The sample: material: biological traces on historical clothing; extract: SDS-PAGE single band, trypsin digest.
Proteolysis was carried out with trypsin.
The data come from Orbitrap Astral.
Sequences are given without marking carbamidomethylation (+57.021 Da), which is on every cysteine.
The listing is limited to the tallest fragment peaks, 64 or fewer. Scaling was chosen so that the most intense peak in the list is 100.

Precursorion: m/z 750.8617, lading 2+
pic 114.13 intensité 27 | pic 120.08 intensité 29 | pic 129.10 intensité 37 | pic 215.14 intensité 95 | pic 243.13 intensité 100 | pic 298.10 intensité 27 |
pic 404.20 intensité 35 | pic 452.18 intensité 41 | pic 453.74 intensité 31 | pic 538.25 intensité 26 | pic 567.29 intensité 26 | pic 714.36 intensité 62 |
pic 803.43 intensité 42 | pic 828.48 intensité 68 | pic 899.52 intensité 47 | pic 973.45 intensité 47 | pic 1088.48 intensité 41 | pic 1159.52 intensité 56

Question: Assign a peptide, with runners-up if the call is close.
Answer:
* ELVADCVFYATGR [secure]

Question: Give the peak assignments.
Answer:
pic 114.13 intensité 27 none | pic 120.08 intensité 29 Imm-F | pic 129.10 intensité 37 none | pic 215.14 intensité 95 a2 | pic 243.13 intensité 100 b2 | pic 298.10 intensité 27 none |
pic 404.20 intensité 35 none | pic 452.18 intensité 41 none | pic 453.74 intensité 31 none | pic 538.25 intensité 26 none | pic 567.29 intensité 26 y5 | pic 714.36 intensité 62 y6 |
pic 803.43 intensité 42 none | pic 828.48 intensité 68 none | pic 899.52 intensité 47 none | pic 973.45 intensité 47 y8 | pic 1088.48 intensité 41 y9 | pic 1159.52 intensité 56 y10

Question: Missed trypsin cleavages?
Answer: Missed cleavages: none.

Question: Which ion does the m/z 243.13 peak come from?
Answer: m/z 243.13 is b2: the first 2 residues (EL), charge 1+.